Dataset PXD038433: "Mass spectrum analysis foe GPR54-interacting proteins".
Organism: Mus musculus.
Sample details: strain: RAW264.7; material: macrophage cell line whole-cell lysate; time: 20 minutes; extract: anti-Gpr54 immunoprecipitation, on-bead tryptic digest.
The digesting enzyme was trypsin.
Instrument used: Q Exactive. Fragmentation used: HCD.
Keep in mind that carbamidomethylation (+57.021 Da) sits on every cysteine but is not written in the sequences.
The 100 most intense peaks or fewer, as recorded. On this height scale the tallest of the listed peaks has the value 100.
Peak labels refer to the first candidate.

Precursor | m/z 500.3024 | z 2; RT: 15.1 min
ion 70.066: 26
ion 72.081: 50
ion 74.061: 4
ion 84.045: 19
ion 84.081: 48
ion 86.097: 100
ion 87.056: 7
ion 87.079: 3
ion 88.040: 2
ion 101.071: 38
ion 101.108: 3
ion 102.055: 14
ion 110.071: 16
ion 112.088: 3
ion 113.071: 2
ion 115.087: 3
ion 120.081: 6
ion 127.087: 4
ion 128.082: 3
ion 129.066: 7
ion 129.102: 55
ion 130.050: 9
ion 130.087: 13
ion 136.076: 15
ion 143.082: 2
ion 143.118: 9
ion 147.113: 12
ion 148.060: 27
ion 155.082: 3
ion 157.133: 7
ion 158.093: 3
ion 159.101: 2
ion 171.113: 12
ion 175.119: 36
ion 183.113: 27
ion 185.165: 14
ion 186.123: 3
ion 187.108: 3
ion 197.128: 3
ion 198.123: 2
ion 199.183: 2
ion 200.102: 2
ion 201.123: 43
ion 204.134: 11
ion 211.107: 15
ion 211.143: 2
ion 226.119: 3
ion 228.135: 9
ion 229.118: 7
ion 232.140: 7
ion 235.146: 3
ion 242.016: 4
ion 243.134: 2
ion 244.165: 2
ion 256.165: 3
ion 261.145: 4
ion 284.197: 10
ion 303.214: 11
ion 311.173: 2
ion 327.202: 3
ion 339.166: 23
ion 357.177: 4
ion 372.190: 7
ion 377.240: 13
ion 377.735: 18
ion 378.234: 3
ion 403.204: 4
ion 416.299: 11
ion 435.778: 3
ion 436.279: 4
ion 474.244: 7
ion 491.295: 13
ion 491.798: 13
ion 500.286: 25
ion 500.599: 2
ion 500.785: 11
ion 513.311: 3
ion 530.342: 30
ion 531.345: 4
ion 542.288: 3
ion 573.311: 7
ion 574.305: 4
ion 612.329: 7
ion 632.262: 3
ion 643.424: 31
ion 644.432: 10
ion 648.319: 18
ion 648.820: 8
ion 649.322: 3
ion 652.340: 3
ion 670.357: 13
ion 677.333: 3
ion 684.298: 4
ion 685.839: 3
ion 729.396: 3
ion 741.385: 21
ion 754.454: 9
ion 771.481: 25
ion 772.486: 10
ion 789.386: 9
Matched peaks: 175.12 y1, 303.21 y2, 416.30 y3, 530.34 y4, 643.42 y5, 228.14 b2, 357.18 b3, 158.09 y1-NH3, 513.31 y4-NH3, 754.45 y6-H2O, 377.74 y6-H2O++, 211.11 b2-NH3, 339.17 b3-H2O, 101.07 a1, 491.30 p-H2O++, 72.08 imm(V), 84.05 imm(E-H2O), 84.08 imm(K-NH3), 86.10 imm(L/I), 87.06 imm(N), 101.11 imm(K), 102.06 imm(E), 112.09 imm(R-NH3), 378.23 y6-H2O++ 13C, 491.80 p-H2O++ 13C, 531.35 y4 13C, 644.43 y5 13C
Best match: QVEINLKR
Match confidence: 99%
Chemical formula: C43H78N14O13 | Precursor error: +3.0 ppm | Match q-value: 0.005 | From protein: Leucine-rich repeat-containing protein 7 (Lrrc7, Q80TE7) | Location: 560-567 | Taxon: Mus musculus | Precursor neutral mass: 998.590 Da | Residues whose order the peaks leave open: Q1-V2